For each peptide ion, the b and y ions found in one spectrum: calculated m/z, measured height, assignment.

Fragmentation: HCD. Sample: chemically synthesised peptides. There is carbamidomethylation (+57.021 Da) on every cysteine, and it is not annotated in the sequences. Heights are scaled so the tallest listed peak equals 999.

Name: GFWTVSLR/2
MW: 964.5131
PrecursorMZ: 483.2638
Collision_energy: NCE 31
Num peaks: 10
175.119 110 y1
205.097 110 b2
288.203 40 y2
375.235 300 y3
381.219 40 y6++
391.176 40 b3
474.303 460 y4
492.224 20 b4
575.351 999 y5
761.430 689 y6

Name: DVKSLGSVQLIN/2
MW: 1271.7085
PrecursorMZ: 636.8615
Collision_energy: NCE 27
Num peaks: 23
133.061 549 y1
215.103 120 b2
246.145 549 y2
343.198 50 b3
359.229 120 y3
393.721 110 b8++
430.230 50 b4
457.751 999 b9++
487.287 120 y4
514.293 719 b10++
543.314 130 b5
570.835 60 b11++
586.356 30 y5
600.335 60 b6
687.367 120 b7
730.409 20 y7
786.436 180 b8
843.493 10 y8
914.494 839 b9
930.525 20 y9
1027.578 799 b10
1058.620 50 y10
1140.662 140 b11

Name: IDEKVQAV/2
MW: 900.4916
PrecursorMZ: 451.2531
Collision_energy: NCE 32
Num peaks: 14
118.086 919 y1
189.123 390 y2
229.118 579 b2
317.182 180 y3
358.161 120 b3
392.714 30 b7++
416.250 100 y4
486.256 100 b4
544.345 260 y5
585.324 220 b5
673.388 470 y6
713.383 120 b6
784.420 160 b7
788.415 999 y7

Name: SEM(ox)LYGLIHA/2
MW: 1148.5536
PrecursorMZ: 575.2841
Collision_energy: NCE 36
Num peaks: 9
217.082 260 b2
227.114 999 y2
340.198 200 y3
364.117 260 b3
453.282 30 y4
510.303 250 y5
673.367 250 y6
786.451 130 y7
933.486 30 y8

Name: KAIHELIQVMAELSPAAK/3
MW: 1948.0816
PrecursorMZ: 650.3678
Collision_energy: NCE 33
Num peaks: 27
147.113 170 y1
200.139 110 b2
218.150 120 y2
289.187 40 y3
290.166 60 b5++
313.223 30 b3
346.708 150 b6++
386.240 979 y4
403.250 150 b7++
450.282 80 b4
467.279 879 b8++
473.272 450 y5
516.814 559 b9++
579.325 160 b5
582.334 100 b10++
586.356 430 y6
617.852 60 b11++
682.374 70 b12++
692.409 370 b6
715.398 450 y7
786.436 999 y8
805.493 420 b7
917.476 659 y9
933.552 490 b8
1016.544 290 y10
1032.620 290 b9
1144.603 60 y11

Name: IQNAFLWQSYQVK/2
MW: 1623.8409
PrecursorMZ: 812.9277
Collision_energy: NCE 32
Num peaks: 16
147.113 140 y1
242.150 839 b2
246.181 190 y2
356.193 440 b3
374.240 170 y3
427.230 290 b4
537.303 210 y4
574.298 100 b5
624.335 529 y5
687.382 20 b6
752.394 420 y6
938.473 999 y7
1051.557 799 y8
1198.625 629 y9
1269.663 260 y10
1383.706 669 y11

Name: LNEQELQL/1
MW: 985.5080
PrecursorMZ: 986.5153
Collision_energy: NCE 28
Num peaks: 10
228.134 270 b2
260.160 150 y2
357.177 340 b3
373.245 80 y3
485.235 350 b4
502.287 60 y4
614.278 999 b5
630.346 60 y5
727.362 470 b6
855.421 270 b7